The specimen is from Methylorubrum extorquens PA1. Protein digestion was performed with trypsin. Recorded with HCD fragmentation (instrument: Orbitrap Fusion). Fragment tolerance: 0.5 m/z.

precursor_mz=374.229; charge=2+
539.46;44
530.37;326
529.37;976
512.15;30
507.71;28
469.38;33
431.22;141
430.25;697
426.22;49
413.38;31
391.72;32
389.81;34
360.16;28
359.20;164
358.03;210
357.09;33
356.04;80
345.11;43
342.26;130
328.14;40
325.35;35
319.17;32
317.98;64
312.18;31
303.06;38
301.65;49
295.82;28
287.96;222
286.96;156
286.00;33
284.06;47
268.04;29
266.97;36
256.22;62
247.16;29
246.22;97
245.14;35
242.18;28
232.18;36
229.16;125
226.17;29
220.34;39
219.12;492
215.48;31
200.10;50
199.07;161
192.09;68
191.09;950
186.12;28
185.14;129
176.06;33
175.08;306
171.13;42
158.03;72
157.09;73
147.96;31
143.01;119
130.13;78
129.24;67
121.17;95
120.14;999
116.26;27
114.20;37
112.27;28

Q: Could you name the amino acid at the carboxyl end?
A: Arginine [R].

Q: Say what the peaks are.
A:
immonium F	120.14
y1-H2O	157.09
y1	175.08
a2	191.09
b2	219.12
y2-NH3	229.16
y2	246.22
y3-NH3	342.26
y3	359.20
y3 isotope	360.16
y4	430.25
y4 isotope	431.22
y5	529.37
y5 isotope	530.37

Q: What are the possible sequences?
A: AFVALAR [very likely]